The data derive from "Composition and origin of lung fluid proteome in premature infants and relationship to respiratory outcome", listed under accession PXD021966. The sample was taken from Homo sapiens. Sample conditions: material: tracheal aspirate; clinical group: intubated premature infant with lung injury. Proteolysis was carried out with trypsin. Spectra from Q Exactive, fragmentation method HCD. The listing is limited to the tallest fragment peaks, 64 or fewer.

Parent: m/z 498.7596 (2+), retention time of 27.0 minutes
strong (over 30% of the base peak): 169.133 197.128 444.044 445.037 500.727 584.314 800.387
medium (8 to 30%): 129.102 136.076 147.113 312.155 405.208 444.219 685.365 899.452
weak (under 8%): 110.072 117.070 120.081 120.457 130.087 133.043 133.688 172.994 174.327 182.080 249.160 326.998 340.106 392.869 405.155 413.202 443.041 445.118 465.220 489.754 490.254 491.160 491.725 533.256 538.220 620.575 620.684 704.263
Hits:
- PVDTPNPTR [secure]
Formula: C42H69N13O15; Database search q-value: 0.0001; Protein match: Antileukoproteinase (SLPI, P03973); Taxon: Homo sapiens; Termini: one end was not made by the enzyme; Order not fixed by the main ion series: P5-R9
Ions assigned: 169.133 -> a2; 197.128 -> b2; 312.155 -> b3; 413.202 -> b4; 489.754 -> parent-H2O^2; 490.254 -> parent-H2O^2 iso1; 584.314 -> y5; 685.365 -> y6; 800.387 -> y7; 899.452 -> y8